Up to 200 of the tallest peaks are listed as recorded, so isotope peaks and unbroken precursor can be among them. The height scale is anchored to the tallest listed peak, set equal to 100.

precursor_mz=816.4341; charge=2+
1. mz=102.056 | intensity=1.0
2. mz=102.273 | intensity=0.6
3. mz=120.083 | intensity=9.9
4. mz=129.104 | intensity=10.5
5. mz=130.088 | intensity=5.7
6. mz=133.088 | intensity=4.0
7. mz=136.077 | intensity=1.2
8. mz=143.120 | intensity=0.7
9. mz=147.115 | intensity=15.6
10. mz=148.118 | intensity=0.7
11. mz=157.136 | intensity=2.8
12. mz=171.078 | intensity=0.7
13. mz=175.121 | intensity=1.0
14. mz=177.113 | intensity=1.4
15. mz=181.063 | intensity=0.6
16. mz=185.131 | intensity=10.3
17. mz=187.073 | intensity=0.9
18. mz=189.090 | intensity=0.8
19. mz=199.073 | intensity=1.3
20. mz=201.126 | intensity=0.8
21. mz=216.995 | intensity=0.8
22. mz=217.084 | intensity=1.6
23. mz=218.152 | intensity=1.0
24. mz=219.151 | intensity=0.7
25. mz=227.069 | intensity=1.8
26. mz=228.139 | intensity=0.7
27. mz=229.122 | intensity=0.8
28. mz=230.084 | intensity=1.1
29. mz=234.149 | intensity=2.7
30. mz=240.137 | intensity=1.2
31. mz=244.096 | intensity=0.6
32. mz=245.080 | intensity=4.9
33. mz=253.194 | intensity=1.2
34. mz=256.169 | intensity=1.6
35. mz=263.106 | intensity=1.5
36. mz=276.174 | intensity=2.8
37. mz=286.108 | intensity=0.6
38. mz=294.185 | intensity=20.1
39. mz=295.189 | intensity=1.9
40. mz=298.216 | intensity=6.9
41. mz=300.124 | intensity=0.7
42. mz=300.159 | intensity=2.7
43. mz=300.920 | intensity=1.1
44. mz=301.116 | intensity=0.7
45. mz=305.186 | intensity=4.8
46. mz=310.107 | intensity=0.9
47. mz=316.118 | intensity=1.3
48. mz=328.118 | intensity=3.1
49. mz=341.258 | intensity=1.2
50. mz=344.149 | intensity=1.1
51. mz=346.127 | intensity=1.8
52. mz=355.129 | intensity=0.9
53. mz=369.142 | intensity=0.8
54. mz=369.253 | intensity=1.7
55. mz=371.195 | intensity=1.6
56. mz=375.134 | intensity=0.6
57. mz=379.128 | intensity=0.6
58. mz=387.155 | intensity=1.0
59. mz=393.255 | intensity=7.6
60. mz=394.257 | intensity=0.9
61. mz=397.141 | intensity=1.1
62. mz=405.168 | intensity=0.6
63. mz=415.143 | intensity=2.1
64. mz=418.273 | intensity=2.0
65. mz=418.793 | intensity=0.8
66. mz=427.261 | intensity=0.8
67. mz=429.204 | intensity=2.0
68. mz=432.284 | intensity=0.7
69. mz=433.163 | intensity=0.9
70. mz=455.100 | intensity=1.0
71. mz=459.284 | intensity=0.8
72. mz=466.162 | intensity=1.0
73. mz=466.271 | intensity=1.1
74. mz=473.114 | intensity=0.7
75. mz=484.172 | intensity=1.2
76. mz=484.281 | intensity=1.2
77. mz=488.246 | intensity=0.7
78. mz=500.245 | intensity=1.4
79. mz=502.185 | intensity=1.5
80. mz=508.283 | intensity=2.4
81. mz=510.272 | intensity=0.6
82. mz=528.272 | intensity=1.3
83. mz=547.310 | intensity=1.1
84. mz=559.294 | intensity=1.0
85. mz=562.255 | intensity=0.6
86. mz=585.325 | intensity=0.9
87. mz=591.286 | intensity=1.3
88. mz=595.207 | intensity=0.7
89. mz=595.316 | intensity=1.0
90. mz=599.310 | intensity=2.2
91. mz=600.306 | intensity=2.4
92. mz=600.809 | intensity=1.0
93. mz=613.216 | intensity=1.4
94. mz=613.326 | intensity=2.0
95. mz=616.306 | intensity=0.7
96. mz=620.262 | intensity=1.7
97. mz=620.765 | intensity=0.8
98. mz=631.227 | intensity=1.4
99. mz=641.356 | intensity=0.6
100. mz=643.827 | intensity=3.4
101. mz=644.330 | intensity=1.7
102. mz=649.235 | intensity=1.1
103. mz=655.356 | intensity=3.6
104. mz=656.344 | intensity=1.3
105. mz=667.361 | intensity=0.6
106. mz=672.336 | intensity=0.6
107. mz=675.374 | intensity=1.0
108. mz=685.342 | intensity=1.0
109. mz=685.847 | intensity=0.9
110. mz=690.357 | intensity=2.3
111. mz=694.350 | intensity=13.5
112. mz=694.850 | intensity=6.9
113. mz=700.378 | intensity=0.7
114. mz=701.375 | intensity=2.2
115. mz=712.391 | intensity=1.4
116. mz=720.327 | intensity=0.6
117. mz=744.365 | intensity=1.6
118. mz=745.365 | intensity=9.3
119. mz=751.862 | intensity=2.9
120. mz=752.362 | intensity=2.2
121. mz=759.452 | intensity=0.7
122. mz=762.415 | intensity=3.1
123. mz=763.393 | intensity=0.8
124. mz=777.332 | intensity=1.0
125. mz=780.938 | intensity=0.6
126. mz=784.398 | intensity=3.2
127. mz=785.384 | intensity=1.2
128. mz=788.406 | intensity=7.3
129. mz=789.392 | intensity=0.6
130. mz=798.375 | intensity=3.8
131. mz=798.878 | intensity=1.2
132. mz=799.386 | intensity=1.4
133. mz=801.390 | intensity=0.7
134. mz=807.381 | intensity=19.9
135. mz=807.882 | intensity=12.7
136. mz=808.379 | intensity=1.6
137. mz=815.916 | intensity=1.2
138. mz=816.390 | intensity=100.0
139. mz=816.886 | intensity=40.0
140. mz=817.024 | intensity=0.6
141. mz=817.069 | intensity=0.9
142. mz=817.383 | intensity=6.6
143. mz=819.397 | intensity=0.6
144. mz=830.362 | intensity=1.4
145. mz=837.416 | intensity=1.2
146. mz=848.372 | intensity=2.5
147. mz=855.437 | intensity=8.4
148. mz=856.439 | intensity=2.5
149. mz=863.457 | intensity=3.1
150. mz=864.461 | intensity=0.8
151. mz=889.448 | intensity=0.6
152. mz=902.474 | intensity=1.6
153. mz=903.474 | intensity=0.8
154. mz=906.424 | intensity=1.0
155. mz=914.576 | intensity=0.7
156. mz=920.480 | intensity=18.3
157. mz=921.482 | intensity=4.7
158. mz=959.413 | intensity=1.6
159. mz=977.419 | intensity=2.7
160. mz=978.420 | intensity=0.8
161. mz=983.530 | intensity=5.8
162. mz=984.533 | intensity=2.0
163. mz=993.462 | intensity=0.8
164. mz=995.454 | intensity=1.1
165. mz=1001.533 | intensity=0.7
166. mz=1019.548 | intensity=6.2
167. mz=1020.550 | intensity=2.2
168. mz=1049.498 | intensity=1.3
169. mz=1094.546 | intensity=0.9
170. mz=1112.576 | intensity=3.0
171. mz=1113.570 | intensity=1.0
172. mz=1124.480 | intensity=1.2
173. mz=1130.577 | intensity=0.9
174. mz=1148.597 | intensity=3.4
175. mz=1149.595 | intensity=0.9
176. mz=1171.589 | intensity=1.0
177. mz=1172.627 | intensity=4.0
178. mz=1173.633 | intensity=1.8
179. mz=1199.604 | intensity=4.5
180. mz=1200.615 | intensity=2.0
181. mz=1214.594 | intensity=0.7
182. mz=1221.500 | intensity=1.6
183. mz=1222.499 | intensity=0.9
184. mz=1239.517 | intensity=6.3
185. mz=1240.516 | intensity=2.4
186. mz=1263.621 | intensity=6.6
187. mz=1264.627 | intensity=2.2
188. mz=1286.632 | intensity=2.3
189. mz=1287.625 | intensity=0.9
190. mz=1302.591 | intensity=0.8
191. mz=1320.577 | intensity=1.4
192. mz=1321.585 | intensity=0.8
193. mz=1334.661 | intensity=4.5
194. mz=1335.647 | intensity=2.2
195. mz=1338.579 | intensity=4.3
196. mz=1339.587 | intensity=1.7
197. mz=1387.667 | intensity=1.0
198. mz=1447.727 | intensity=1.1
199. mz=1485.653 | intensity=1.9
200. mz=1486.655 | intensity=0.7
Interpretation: LALADEVGTSQEIASK (0.90)
Modifications: none
Formula: C69H118N18O27
Theoretical neutral mass: 1630.8414 Da
Matched intensity: 24%
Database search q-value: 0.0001
Species: Carnobacterium maltaromaticum
Identified fragments:
  102.06 Imm-E
  129.10 y1-H2O
  130.09 y1-NH3
  147.12 y1
  148.12 y1+i
  157.14 a2
  185.13 b2
  234.15 y2
  256.17 internal ALA
  298.22 b3
  300.16 internal LAD
  305.19 y3
  316.12 internal ADE
  341.26 a4
  344.15 internal DEV
  369.25 b4
  371.20 internal QEI
  418.27 y4
  429.20 internal LADE
  466.27 b5-H2O
  484.28 b5
  510.27 y10²⁺
  547.31 y5
  595.32 b6-H2O
  613.33 b6
  675.37 y6
  712.39 b7
  762.42 y7
  863.46 y8
  864.46 y8+i
  902.47 y9-H2O
  903.47 y9-H2O+i
  920.48 y9
  921.48 y9+i
  1001.53 y10-H2O
  1019.55 y10
  1020.55 y10+i
  1130.58 y11-H2O
  1148.60 y11
  1149.60 y11+i
  1214.59 b12
  1263.62 y12
  1264.63 y12+i
  1334.66 y13
Likely co-fragmented peptide: EDTSSEKAEFDVFK [z=2] - b2 245.08, y2 294.19, b3 346.13, y3 393.26, b4 433.16, y4 508.28, b6 649.24, y5 655.36, b7 777.33, y6 784.40, b8 848.37, y7 855.44, b9 977.42, y8 983.53, y9 1112.58, b10 1124.48, y10 1199.60, b11 1239.52, b12 1338.58, b13 1485.65

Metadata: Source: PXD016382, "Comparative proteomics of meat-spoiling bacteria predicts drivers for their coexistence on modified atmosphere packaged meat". The proteins were cleaved with trypsin. The mass spectrometer used was Q Exactive HF-X, with HCD as the fragmentation method.